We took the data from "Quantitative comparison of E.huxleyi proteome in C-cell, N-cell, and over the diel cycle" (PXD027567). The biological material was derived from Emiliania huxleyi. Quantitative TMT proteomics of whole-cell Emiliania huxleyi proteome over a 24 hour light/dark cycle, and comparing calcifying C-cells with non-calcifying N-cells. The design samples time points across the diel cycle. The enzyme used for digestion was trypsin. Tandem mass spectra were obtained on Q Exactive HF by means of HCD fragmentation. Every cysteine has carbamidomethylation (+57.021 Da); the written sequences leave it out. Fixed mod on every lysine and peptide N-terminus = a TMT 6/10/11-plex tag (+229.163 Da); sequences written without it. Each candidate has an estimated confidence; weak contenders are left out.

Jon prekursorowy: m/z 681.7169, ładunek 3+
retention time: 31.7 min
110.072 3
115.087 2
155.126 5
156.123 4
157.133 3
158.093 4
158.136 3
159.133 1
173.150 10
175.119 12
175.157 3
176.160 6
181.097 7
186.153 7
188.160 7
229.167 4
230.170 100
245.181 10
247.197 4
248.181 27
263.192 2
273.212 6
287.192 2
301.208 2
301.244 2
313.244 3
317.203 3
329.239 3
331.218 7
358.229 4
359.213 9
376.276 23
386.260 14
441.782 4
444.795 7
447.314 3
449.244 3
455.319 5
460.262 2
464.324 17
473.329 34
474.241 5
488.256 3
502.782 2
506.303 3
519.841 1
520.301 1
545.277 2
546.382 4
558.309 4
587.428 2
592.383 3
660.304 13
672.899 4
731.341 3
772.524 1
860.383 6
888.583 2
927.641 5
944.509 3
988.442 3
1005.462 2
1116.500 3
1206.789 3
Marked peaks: 376.276 y1 | 473.329 y2 | 927.641 y4 | 464.324 y4++ | 592.383 y7++ | 359.213 b1 | 488.256 b2 | 545.277 b3 | 660.304 b4 | 731.341 b5 | 860.383 b6 | 988.442 b8 | 1116.500 b9 | 455.319 y2-H2O | 519.841 y5-NH3++ | 331.218 a1 | 460.262 a2 | 230.170 intact tag
Assignment: EEGDAEAGQPKPK (confidence 0.99)
Calculated mass: 2042.1253 Da | Precursor error: +1.8 ppm | Bonds covered: 10 of 12 | Source protein: Na+/Ca2+-K+ exchanger (NCKX2, R1DUD8) | Protein's organism: Emiliania huxleyi | Observed mass: 2042.129 Da